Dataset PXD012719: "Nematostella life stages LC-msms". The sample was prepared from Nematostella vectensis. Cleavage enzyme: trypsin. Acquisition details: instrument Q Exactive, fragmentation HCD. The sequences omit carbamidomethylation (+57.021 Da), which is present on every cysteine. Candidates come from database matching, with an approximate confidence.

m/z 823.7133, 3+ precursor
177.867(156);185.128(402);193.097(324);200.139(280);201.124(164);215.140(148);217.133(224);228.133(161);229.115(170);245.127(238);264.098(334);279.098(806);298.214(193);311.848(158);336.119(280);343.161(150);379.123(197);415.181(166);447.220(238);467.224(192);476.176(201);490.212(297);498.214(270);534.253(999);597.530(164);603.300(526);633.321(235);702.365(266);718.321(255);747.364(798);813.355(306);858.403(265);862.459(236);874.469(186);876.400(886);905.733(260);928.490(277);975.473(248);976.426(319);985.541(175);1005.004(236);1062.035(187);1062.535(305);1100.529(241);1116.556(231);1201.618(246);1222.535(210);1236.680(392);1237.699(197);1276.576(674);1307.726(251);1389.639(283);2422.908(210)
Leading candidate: (carb)-GYDPFMNLVLDDAVENVSGNEK (85%)
Mods: carbamylation on the N-terminus
Calculated mass: 2468.1166 Da
Precursor mass error: +0.6 ppm
Share of listed intensity explained: 43%
Protein: Small nuclear ribonucleoprotein G (NEMVEDRAFT_v1g238540, A7RII4)
Protein's organism: Nematostella vectensis
Peak assignments:
177.867(156) [n/a];185.128(402) [n/a];193.097(324) [n/a];200.139(280) [n/a];201.124(164) [n/a];215.140(148) [n/a];217.133(224) [n/a];228.133(161) [n/a];229.115(170) [n/a];245.127(238) [n/a];264.098(334) [b2];279.098(806) [n/a];298.214(193) [n/a];311.848(158) [n/a];336.119(280) [n/a];343.161(150) [internal-VEN];379.123(197) [b3];415.181(166) [internal-LDDA];447.220(238) [y4];467.224(192) [n/a];476.176(201) [b4];490.212(297) [internal-PFMN];498.214(270) [n/a];534.253(999) [y5];597.530(164) [n/a];603.300(526) [internal-PFMNL];633.321(235) [y6];702.365(266) [internal-PFMNLV];718.321(255) [n/a];747.364(798) [y7];813.355(306) [n/a];858.403(265) [y8-H2O];862.459(236) [n/a];874.469(186) [n/a];876.400(886) [y8];905.733(260) [n/a];928.490(277) [n/a];975.473(248) [y9];976.426(319) [n/a];985.541(175) [n/a];1005.004(236) [n/a];1062.035(187) [n/a];1062.535(305) [n/a];1100.529(241) [n/a];1116.556(231) [n/a];1201.618(246) [n/a];1222.535(210) [n/a];1236.680(392) [n/a];1237.699(197) [n/a];1276.576(674) [y12];1307.726(251) [n/a];1389.639(283) [y13];2422.908(210) [n/a]